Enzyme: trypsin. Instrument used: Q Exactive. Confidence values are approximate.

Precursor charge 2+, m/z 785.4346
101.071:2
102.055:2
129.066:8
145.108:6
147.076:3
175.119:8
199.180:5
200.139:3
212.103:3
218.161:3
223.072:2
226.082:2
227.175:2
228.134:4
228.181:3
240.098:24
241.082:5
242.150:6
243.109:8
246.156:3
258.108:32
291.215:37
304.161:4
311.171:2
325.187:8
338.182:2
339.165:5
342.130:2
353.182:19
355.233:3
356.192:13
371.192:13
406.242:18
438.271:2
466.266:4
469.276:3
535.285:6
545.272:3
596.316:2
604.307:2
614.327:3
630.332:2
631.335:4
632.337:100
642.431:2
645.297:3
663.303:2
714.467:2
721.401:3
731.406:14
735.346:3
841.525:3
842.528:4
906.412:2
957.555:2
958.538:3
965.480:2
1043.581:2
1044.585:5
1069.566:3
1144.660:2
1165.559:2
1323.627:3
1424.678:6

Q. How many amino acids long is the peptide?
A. 12 residues.

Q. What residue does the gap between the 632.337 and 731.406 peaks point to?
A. The separation is 99.069, consistent with valine (V) at residue mass 99.068.

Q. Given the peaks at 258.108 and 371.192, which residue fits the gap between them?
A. Gap of 113.084 observed, consistent with residue mass 113.084 for leucine or isoleucine (L/I).

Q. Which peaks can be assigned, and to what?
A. 291.215 y1 +K[+144.1021], 406.242 y2 +D, 535.285 y3 +E, 632.337 y4 +P, 731.406 y5 +V, 958.538 y7 +NL, 258.108 b2 +EQ, 371.192 b3 +L, 614.327 y4-H2O, 1069.566 y8-NH3, 240.098 b2-H2O, 241.082 b2-NH3, 353.182 b3-H2O, 466.266 b4-H2O, 102.055 a1, 199.180 int LI-CO, 200.139 int NL-CO, 227.175 int LI, 228.134 int NL, 242.150 int QL, 243.109 int QN, 342.130 int PED, 355.233 int QLI, 356.192 int IQN, 469.276 int LIQN, 101.071 immonium Q, 145.108 tag ion

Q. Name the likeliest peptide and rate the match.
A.
1. EQLIQNLVPEDK[+144.1021] (prob. 99%)

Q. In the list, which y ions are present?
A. y1, y2, y3, y4, y5 and y7.